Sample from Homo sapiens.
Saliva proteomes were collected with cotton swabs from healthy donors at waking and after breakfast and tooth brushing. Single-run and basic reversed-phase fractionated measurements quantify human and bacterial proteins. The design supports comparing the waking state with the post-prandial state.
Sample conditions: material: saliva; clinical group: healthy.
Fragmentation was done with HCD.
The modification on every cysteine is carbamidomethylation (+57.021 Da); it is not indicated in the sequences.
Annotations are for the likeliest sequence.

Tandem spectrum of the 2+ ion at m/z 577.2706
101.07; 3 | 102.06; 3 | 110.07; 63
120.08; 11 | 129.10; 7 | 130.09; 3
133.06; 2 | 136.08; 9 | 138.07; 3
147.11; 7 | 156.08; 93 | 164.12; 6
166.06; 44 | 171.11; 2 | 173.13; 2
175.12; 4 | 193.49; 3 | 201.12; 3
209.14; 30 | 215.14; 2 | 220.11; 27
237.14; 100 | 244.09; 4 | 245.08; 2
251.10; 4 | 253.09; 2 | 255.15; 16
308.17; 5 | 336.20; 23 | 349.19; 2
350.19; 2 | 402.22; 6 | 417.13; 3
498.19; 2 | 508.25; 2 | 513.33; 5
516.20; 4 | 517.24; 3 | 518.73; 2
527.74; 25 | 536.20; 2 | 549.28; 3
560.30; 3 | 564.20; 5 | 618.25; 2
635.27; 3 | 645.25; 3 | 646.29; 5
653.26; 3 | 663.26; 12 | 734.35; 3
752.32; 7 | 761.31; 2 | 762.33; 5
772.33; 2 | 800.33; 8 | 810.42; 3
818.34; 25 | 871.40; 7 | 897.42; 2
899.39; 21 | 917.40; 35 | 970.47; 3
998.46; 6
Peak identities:
mz,ion
102.06,imm. E
110.07,imm. H
120.08,imm. F
138.07,y1-H2O
156.08,y1
209.14,a2
237.14,b2
245.08,DE internal
255.15,y2
336.20,b3
402.22,y3
417.13,GDED internal
508.25,b5
517.24,y4
518.73,y9-H2O++
527.74,y9++
646.29,y5
752.32,b7
761.31,y6
800.33,y7-H2O
818.34,y7
871.40,a8
899.39,b8
917.40,y8
970.47,a9
998.46,b9
Match: VHVGDEDFVH
Conf.: 99%
Not ruled out: n/a
Elemental formula: C51H72N14O17; Theoretical neutral mass: 1152.5200 Da; Explained intensity: 71%; Organism: Homo sapiens; Order not fixed by the main ion series: none